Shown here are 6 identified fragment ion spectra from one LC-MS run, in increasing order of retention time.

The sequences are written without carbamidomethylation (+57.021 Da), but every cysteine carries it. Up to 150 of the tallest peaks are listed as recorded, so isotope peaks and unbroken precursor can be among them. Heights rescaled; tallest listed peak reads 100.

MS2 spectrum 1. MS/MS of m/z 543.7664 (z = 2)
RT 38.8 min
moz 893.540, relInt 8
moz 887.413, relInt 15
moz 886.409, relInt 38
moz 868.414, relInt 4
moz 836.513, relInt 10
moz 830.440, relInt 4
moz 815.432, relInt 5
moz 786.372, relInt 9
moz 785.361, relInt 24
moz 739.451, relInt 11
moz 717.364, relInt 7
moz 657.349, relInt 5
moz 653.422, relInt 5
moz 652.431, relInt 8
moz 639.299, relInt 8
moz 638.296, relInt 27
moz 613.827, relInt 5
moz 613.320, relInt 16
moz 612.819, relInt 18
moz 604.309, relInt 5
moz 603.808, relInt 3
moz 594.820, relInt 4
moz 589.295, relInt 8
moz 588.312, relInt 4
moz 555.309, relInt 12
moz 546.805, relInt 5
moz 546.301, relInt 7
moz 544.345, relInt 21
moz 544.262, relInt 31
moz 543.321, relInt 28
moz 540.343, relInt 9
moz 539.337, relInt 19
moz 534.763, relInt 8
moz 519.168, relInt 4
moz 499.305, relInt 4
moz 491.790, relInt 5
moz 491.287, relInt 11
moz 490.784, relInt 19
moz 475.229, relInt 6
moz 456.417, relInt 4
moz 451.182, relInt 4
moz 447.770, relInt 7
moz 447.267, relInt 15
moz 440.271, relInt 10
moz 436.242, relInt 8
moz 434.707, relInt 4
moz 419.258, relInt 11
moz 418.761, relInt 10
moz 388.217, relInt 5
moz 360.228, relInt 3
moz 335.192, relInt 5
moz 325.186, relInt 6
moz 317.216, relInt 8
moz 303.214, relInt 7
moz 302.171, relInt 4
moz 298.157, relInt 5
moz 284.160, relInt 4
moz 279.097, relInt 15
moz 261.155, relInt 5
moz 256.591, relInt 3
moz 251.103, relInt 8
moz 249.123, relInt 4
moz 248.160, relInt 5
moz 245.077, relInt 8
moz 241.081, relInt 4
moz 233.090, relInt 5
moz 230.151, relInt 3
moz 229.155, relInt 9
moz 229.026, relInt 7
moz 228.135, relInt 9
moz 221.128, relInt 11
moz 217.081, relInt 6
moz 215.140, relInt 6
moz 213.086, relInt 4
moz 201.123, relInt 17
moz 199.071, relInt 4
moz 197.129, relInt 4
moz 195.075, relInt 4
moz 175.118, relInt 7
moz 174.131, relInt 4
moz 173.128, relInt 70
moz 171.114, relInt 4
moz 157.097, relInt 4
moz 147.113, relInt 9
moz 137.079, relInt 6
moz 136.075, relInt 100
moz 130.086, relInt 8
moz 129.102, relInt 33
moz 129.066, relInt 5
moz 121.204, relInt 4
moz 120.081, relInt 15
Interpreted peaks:
120.081 → immonium F
129.102 → y1-H2O
130.086 → y1-NH3
147.113 → y1
173.128 → a2
174.131 → a2 13C
201.123 → b2
230.151 → y2-H2O
248.160 → y2
284.160 → b3-H2O
302.171 → b3
335.192 → y3
434.707 → y8-H2O^2+
436.242 → y4
451.182 → internal-TFSD
534.763 → precursor-H2O^2+
638.296 → y6
639.299 → y6 13C
785.361 → y7
786.372 → y7 13C
868.414 → y8-H2O
886.409 → y8
887.413 → y8 13C
Proposed peptide: SLTFSDTSTK
Assignment confidence: 0.99
Taxon: Homo sapiens

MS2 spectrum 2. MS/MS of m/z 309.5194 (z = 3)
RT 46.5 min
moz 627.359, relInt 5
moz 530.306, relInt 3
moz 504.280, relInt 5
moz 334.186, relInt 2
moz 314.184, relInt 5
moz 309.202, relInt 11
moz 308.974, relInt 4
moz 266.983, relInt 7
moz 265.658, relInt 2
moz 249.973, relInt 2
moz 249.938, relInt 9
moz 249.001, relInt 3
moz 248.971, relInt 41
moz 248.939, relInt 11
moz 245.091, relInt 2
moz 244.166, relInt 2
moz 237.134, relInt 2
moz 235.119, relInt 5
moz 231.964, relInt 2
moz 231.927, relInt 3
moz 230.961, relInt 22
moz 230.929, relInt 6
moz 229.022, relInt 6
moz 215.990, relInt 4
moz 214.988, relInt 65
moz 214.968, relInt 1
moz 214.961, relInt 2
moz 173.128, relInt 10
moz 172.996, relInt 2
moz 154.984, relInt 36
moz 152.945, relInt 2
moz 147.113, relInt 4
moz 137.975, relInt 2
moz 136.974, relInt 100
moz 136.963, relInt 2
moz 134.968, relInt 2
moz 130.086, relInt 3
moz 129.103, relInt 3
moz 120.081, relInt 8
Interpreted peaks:
120.081 → immonium F
129.103 → y1-H2O
130.086 → y1-NH3
147.113 → y1
173.128 → a2
265.658 → y4^2+
314.184 → y5^2+
530.306 → y4
627.359 → y5
Proposed peptide: SIVPHVFK
Assignment confidence: 0.90
Taxon: Homo sapiens

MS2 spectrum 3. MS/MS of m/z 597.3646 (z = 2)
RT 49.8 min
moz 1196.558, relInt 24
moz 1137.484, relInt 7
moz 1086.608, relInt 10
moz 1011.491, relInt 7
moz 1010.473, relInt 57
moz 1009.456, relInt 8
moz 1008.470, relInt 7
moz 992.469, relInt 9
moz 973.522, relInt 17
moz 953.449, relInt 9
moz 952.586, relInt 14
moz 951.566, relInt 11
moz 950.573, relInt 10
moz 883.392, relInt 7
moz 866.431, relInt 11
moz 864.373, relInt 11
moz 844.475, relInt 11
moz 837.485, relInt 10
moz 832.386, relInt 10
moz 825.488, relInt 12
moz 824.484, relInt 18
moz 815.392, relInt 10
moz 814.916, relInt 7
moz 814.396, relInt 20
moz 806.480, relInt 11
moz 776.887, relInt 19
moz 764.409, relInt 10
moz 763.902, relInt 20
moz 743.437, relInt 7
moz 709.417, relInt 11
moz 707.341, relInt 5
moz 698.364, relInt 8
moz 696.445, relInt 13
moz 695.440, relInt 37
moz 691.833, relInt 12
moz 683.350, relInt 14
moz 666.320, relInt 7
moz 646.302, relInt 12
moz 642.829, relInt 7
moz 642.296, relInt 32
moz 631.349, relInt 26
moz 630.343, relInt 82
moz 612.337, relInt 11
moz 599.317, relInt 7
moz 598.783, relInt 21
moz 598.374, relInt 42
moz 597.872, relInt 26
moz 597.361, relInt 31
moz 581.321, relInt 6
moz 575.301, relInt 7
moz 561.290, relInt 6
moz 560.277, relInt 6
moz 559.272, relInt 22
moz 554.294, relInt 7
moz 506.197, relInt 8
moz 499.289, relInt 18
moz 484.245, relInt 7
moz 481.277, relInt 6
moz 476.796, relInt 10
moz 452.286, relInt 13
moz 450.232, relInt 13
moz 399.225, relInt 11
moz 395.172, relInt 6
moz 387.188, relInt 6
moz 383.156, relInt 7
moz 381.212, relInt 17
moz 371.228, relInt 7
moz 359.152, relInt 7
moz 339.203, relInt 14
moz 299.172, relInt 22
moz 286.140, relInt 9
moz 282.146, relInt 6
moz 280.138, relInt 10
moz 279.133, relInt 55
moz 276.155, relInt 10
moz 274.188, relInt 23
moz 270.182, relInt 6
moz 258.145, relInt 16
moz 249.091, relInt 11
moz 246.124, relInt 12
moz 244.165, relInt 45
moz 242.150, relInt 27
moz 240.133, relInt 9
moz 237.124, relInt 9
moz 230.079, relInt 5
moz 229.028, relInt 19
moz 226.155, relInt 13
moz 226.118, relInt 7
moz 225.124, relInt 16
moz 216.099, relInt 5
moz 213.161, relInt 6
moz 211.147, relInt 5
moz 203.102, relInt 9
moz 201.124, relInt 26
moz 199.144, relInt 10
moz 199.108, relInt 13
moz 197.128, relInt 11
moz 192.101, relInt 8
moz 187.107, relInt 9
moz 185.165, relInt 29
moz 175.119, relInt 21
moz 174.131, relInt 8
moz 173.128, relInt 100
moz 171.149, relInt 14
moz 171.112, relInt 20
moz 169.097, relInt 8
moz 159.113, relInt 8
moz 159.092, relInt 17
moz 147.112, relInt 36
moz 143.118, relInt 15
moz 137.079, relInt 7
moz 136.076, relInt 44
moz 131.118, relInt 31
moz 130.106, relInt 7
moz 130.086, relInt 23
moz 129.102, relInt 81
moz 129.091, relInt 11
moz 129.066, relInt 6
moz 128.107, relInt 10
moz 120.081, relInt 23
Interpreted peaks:
129.066 → b2
129.102 → y1-H2O
130.086 → y1-NH3
130.106 → y1-H2O 13C
147.112 → y1
226.155 → y2-H2O
242.150 → b3
244.165 → y2
476.796 → y8^2+
481.277 → b5-H2O
499.289 → b5
695.440 → y6
696.445 → y6 13C
709.417 → b7
806.480 → y7-H2O
824.484 → y7
825.488 → y7 13C
837.485 → b8
950.573 → b9
952.586 → y8
Proposed peptide: GALKEPLQLPK
Assignment confidence: 0.99
Taxon: Homo sapiens
Probably co-isolated: SIM[+15.9949]TEQLETIPKEEK, 3+, precursor 597.97. Ions: b2 201.124, y2 276.155, y5 630.343, y7 844.475, y8 973.522, y9 1086.608

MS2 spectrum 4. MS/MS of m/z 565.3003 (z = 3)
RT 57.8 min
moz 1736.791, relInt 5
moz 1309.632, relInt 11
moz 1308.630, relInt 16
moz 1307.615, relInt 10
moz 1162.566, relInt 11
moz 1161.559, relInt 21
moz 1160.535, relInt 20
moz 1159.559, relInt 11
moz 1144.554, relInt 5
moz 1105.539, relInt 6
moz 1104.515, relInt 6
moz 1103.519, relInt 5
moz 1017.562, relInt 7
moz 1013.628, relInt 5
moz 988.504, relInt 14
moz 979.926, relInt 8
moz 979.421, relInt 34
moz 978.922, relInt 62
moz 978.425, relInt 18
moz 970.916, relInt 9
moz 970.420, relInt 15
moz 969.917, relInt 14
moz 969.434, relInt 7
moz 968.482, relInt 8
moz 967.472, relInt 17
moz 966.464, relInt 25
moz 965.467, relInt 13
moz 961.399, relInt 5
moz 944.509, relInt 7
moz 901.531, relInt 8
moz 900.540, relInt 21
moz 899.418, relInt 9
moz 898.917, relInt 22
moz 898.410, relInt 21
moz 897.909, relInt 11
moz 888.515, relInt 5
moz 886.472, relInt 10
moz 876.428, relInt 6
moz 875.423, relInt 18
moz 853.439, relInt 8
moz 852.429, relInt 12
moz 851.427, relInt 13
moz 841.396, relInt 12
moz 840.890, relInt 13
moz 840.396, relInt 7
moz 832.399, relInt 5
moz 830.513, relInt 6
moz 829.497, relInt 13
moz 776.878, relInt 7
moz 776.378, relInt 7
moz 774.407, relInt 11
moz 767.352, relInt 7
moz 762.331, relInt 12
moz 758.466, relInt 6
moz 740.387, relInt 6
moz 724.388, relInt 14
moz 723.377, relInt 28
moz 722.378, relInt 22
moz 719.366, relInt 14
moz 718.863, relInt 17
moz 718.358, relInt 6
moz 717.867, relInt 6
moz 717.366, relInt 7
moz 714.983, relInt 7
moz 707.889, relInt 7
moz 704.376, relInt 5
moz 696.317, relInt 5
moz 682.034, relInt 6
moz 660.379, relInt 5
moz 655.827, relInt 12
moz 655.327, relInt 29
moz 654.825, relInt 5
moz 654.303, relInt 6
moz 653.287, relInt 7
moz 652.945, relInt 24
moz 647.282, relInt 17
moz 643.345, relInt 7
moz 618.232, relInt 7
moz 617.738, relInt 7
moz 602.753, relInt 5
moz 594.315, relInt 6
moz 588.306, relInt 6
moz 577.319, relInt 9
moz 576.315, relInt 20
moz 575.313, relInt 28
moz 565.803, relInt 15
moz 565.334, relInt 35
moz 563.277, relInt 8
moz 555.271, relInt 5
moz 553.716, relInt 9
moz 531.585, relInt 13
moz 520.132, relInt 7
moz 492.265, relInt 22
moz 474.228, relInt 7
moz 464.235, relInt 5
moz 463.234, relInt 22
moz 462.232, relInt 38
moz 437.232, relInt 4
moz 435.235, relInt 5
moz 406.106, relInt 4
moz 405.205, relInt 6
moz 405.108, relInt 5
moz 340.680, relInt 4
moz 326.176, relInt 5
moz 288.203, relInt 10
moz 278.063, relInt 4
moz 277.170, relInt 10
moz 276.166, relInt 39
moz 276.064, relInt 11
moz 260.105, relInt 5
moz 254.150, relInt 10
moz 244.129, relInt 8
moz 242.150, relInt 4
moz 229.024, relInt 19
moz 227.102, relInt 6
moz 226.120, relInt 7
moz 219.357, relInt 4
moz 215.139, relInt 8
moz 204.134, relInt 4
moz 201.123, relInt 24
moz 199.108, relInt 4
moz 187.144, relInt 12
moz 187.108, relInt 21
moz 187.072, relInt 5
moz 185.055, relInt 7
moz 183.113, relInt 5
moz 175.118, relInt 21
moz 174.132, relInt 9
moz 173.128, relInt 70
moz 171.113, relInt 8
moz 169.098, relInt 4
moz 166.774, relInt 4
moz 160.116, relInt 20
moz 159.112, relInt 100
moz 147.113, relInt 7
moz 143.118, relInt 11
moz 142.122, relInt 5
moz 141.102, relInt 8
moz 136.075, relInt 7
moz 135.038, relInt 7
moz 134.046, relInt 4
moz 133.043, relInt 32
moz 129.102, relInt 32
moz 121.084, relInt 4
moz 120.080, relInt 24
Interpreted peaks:
175.118 → y1
187.144 → a2
215.139 → b2
254.150 → b3-H2O
474.228 → y4
563.277 → y10^2+
655.327 → y12^2+
655.827 → y12^2+ 13C
740.387 → y14^2+
762.331 → y7
875.423 → y8
876.428 → y8 13C
988.504 → y9
Proposed peptide: LTGIPSHILNSSPSDR
Assignment confidence: 0.90
Taxon: Homo sapiens
Probably co-isolated: ISVCDEDKFGHNEFIGETR, 4+, precursor 564.01. Ions: b2 201.123, y2 276.166, y4 462.232, y5 575.313, y6 722.378, y7 851.427, y8 965.467

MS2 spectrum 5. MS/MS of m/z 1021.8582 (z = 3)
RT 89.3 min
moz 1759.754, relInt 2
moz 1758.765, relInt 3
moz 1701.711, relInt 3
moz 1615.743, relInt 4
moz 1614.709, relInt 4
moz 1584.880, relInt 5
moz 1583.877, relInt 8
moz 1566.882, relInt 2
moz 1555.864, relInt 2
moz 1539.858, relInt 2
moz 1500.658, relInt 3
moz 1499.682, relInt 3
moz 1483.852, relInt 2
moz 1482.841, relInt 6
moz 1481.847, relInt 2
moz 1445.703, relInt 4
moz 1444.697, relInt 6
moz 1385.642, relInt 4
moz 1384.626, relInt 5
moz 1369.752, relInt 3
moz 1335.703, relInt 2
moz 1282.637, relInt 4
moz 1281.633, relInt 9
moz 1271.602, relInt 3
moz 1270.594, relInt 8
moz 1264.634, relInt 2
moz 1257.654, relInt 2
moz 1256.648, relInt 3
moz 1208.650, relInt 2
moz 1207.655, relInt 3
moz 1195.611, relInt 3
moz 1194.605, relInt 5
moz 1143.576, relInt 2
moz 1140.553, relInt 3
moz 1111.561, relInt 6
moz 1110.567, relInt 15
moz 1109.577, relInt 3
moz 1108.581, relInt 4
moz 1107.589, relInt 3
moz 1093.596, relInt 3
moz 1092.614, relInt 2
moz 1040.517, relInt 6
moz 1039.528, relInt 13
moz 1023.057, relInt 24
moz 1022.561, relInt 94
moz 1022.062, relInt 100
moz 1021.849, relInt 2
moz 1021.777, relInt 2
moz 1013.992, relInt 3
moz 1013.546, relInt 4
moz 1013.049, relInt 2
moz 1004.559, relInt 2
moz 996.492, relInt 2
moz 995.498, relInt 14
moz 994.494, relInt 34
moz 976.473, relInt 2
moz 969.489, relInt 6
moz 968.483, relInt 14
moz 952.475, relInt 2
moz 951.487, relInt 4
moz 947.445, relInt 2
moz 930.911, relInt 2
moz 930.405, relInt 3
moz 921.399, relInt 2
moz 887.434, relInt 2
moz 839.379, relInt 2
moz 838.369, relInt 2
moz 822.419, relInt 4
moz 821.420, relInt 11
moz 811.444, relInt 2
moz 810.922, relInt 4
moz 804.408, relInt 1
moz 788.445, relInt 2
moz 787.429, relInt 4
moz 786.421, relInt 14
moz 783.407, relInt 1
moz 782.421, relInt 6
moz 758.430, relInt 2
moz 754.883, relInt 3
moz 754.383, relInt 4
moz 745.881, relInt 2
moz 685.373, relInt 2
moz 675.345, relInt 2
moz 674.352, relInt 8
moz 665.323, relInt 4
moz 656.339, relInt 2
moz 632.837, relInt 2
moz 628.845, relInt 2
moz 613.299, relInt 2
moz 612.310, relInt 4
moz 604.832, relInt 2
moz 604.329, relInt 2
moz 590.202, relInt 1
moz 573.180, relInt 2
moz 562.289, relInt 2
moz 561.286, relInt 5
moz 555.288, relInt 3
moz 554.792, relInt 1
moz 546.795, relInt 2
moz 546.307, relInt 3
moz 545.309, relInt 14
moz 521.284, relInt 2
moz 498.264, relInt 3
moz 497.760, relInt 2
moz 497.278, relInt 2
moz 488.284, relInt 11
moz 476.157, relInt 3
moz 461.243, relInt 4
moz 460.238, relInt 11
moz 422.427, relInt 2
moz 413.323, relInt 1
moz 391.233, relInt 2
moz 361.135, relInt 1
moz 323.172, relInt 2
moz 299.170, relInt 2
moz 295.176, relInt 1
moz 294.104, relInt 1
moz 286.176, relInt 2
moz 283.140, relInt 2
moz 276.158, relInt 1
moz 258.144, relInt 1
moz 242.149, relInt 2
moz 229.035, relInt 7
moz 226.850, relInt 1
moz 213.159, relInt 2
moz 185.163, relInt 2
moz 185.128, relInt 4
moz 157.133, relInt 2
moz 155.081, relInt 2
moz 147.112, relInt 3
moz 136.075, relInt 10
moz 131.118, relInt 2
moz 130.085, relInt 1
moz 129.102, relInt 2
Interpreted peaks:
136.075 → immonium Y
498.264 → y4
521.284 → b5
554.792 → b11^2+
555.288 → y5
604.329 → b12^2+
604.832 → b12^2+ 13C
612.310 → y6
632.837 → b13^2+
745.881 → b16-NH3^2+
754.383 → b16^2+
754.883 → b16^2+ 13C
758.430 → a8
782.421 → y8
786.421 → b8
787.429 → b8 13C
810.922 → b17^2+
976.473 → y10-NH3
1021.849 → precursor^3+
1108.581 → b11
1109.577 → b11 13C
1207.655 → b12
1208.650 → b12 13C
1335.703 → b14
Proposed peptide: NLVHGPPAPPQVGADGLYSSLPNGLGGPPER
Assignment confidence: 0.90
Taxon: Homo sapiens
Probably co-isolated: LATGSDDNCAAFFEGPPFK, 2+, precursor 1022.46. Ions: y1 147.112, b2 185.128, b3 286.176, y3 391.233, y4 488.284, y5 545.309, y7 821.420, y8 968.483, y12 1384.626, y15 1701.711

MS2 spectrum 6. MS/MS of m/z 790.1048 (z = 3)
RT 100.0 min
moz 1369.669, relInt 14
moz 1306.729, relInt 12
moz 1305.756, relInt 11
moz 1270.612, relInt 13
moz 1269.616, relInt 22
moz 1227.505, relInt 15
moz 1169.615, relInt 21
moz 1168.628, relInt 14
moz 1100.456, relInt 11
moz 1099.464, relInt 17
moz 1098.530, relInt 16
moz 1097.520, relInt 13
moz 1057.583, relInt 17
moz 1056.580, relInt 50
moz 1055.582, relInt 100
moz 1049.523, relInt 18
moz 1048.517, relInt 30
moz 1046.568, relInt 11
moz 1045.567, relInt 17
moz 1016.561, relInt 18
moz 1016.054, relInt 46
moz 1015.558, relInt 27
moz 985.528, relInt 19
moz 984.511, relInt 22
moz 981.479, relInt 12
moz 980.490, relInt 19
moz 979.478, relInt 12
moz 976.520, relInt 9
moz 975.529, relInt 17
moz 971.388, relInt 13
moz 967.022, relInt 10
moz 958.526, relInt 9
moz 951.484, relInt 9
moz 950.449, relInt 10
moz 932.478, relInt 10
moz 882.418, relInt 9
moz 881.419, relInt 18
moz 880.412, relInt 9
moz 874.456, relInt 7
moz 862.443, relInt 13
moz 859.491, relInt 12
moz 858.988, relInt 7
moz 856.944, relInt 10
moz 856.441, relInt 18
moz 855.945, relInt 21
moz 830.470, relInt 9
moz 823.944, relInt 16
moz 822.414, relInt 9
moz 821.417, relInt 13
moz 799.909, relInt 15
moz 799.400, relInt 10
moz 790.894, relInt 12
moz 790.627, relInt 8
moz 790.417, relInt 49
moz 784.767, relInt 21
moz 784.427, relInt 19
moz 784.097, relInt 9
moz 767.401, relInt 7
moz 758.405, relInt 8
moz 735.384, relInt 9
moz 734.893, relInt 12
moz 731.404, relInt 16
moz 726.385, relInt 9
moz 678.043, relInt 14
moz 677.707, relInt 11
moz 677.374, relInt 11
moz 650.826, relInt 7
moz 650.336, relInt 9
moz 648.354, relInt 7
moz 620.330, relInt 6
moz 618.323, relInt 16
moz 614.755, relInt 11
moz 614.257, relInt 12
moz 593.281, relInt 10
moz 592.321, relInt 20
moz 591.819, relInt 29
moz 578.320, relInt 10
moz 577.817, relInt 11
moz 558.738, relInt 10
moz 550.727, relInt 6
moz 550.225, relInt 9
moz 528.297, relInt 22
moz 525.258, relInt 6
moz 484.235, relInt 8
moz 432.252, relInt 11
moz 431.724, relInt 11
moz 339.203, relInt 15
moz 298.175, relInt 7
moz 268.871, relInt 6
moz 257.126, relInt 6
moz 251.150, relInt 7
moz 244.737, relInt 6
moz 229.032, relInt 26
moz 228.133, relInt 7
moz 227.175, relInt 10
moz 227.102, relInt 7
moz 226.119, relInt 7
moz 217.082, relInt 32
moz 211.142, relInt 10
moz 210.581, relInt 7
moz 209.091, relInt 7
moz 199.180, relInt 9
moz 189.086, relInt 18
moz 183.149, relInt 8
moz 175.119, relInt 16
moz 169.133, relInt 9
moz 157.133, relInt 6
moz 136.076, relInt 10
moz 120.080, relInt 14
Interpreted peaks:
175.119 → y1
209.091 → b2-NH3
226.119 → b2
298.175 → internal-IPS
339.203 → b3
432.252 → y4
528.297 → y10^2+
591.819 → b11-H2O^2+
592.321 → b11-H2O^2+ 13C
618.323 → y6
648.354 → b12-H2O^2+
677.374 → y19^3+
677.707 → y19^3+ 13C
678.043 → y19^3+ 13C2
731.404 → y7
784.097 → precursor-H2O^3+
784.427 → precursor-NH3^3+
784.767 → precursor-NH3^3+ 13C
830.470 → y8
858.988 → y16^2+
859.491 → y16^2+ 13C
932.478 → b9-H2O
958.526 → y9
967.022 → y18^2+
1015.558 → y19^2+
1016.054 → y19^2+ 13C
1016.561 → y19^2+ 13C2
1045.567 → b10-H2O
1046.568 → b10-H2O 13C
1055.582 → y10
1056.580 → y10 13C
1057.583 → y10 13C2
Proposed peptide: QPIPSEGLQLHLPQVLADAVSR
Assignment confidence: 0.99
Taxon: Homo sapiens

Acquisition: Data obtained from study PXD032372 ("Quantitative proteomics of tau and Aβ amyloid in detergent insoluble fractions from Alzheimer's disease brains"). The analysed material came from Homo sapiens. Sarkosyl-insoluble pellets from frontal cortex of Alzheimer's disease brains were analysed by quantitative proteomics to measure amyloid-beta and tau peptides and their modifications. All runs are from AD brains; there is no control group. The sample: material: frontal cortex; clinical group: Alzheimer's disease. The enzyme used for digestion was trypsin. Precursors were fragmented using HCD; instrument: Orbitrap Eclipse.